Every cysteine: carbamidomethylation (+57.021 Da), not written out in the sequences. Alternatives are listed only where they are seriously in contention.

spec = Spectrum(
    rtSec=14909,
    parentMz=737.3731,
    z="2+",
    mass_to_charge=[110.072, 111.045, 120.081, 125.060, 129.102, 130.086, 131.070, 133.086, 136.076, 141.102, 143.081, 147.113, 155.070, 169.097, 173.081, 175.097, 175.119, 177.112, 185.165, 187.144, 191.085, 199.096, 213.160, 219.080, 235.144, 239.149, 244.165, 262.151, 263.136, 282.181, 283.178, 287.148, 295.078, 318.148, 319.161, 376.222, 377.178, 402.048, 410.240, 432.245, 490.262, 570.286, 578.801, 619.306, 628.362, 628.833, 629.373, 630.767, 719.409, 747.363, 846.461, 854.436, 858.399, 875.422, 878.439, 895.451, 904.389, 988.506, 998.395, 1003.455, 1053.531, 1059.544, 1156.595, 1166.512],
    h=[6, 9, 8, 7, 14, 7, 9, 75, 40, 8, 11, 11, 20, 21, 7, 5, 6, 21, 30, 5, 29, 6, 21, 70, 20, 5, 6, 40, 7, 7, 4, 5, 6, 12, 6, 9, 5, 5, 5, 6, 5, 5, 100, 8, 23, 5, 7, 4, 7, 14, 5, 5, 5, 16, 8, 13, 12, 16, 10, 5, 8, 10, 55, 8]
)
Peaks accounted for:
m/z 141.10: int. PA-CO
m/z 169.10: int. PA
m/z 175.12: y1+
m/z 191.09: a2+
m/z 219.08: b2+
m/z 262.15: y2+
m/z 282.18: int. PAL
m/z 318.15: b3+
m/z 377.18: y3+
m/z 410.24: int. PALQ
m/z 490.26: y4+
m/z 570.29: y10-NH3++
m/z 578.80: y10++
m/z 619.31: y5+
m/z 747.36: y6+
m/z 858.40: y7-NH3+
m/z 875.42: y7+
m/z 988.51: y8+
m/z 1059.54: y9+
m/z 1156.60: y10+
Putative peptide: SMVPALQQELDSR
Probability correct: 99%
Modified residues: none | Calculated monoisotopic mass: 1472.7293 Da | Mass error: +1.6 ppm | Backbone bonds with an ion: 11 of 12 | From protein: Isochorismatase domain-containing protein 2 (ISOC2, Q96AB3) | Species: Homo sapiens

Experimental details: Organism of origin: Homo sapiens. The sample: extract: multidrug inhibitor bead kinase enrichment; method: 2 m monolithic silica-C18 column, Q Exactive. Fragmentation | HCD.